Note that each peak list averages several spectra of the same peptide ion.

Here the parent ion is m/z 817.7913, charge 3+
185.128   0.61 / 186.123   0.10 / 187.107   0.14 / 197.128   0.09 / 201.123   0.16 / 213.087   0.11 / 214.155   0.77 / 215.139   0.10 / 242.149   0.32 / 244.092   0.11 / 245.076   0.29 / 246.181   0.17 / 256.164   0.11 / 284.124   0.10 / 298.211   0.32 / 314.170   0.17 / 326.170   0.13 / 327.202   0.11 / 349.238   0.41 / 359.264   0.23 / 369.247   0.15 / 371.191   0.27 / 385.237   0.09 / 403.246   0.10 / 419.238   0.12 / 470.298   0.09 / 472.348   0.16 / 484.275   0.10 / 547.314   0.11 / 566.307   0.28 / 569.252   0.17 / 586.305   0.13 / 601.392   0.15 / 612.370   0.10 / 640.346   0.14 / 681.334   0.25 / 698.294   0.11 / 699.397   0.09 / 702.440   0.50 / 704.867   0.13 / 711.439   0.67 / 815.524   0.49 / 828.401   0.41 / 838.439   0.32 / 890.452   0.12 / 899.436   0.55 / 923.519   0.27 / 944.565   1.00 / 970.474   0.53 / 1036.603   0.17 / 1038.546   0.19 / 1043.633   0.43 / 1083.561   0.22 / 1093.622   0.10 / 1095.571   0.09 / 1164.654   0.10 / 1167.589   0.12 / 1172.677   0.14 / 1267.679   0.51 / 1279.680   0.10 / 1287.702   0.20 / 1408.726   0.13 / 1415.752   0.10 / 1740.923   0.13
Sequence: AIE[Carbamidomethyl]IKVPDIGADEVEITEILVK
Confidence: 60%
Other possibilities: [Carbamidomethyl]-AIEIKVPDIGADEVEITEILVK, 25%; AIEIK[Carbamidomethyl]VPDIGADEVEITEILVK, 10%
Protein: Dihydrolipoyllysine-residue acetyltransferase component of pyruvate dehydrogenase complex (aceF, P06959)
Assignments under the best match:
b2+	185.128
internal VP	197.128
internal PD	213.087
internal IT	215.139
internal IGA	242.149
internal GAD	244.092
internal DE	245.076
y2+	246.181
internal PDI	326.170
y3+	359.264
b3+	371.191
y4+	472.348
b4+	484.275
b10++	547.314
internal PDIGAD	569.252
y5+	601.392
b5+	612.370
b12++	640.346
y6+	702.440
b13++	704.867
b6+	711.439
y7+	815.524
b8+	923.519
y8+	944.565
b9+	1036.603
b19-NH3++	1038.546
y9+	1043.633
b10+	1093.622
b11+	1164.654
y10+	1172.677
b12+	1279.680
y11+	1287.702
b13+	1408.726
y13+	1415.752
y16+	1740.923

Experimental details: The biological source of the sample is Escherichia coli. Precursors were fragmented using HCD.